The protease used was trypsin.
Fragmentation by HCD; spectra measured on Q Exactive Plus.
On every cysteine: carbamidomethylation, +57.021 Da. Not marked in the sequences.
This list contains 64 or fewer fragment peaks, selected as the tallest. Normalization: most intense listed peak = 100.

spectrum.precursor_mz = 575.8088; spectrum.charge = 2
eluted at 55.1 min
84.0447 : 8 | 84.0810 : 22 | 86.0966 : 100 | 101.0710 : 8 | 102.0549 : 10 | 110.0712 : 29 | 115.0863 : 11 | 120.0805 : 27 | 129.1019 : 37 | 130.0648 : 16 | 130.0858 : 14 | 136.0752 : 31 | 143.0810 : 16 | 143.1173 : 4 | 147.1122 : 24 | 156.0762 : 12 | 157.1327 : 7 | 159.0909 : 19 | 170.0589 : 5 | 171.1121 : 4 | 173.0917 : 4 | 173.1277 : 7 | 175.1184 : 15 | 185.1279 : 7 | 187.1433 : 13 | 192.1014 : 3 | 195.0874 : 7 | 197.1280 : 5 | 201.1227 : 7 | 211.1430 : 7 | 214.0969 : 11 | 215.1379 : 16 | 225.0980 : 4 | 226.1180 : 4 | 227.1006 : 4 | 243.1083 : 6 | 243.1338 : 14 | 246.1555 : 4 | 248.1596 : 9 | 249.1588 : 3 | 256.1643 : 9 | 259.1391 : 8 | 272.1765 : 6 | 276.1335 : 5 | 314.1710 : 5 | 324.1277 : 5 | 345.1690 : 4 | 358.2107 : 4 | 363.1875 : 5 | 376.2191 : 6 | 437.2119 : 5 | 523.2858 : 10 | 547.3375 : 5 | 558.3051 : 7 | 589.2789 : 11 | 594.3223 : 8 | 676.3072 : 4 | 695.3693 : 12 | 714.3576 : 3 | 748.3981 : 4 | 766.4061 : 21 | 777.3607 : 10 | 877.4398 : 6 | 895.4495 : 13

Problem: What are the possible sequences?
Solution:
  AALEATAFQTK (99%)

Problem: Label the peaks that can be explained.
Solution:
m/z 84.0447: imm E-18
m/z 84.0810: imm K-17
m/z 86.0966: imm L/I
m/z 101.0710: imm Q
m/z 102.0549: imm E
m/z 115.0863: a2
m/z 120.0805: imm F
m/z 129.1019: y1-18
m/z 130.0858: y1-17
m/z 143.0810: b2
m/z 147.1122: y1
m/z 157.1327: internal-AL-28
m/z 173.0917: internal-AT
m/z 185.1279: internal-AL
m/z 215.1379: internal-LE-28
m/z 243.1338: internal-LE
m/z 248.1596: y2
m/z 256.1643: b3
m/z 276.1335: internal-FQ
m/z 314.1710: internal-ALE
m/z 358.2107: y3-18
m/z 376.2191: y3
m/z 523.2858: y4
m/z 594.3223: y5
m/z 695.3693: y6
m/z 748.3981: y7-18
m/z 766.4061: y7
m/z 877.4398: y8-18
m/z 895.4495: y8

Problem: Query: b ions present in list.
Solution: b2 and b3.